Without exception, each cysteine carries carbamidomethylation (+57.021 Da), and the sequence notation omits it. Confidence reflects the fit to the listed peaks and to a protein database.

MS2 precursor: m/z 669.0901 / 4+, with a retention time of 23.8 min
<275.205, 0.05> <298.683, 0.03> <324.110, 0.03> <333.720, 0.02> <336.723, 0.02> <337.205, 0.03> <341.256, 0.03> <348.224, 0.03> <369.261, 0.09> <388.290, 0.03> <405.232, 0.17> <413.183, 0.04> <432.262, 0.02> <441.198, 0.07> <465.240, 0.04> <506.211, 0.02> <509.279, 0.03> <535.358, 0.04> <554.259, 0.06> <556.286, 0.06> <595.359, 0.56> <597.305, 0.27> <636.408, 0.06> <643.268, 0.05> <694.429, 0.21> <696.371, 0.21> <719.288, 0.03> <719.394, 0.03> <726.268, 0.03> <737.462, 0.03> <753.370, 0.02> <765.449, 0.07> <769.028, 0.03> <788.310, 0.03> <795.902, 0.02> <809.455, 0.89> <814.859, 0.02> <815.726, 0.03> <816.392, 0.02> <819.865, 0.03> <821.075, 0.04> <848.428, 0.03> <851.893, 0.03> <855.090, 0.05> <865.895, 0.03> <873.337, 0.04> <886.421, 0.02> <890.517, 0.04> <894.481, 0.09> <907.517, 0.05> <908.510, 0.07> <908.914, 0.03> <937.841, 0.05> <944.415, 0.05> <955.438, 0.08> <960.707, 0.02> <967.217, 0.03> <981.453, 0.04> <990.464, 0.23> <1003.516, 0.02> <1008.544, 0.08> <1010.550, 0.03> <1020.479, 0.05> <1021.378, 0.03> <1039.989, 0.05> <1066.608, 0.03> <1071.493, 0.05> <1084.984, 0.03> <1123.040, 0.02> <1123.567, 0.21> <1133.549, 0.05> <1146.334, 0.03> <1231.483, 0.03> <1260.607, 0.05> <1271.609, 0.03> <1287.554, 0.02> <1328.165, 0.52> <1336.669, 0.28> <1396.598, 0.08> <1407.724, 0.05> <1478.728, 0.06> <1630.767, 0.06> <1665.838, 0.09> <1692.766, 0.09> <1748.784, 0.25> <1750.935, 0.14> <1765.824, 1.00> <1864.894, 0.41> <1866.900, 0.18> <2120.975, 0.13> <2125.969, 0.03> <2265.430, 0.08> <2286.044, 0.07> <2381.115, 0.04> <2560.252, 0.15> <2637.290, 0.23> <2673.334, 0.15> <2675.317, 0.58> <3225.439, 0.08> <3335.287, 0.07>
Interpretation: none found
Measured neutral mass: 2672.331 Da

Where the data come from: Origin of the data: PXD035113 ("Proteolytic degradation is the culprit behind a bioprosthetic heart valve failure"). Organism: Homo sapiens. Protease: trypsin. The measurements were made on maXis.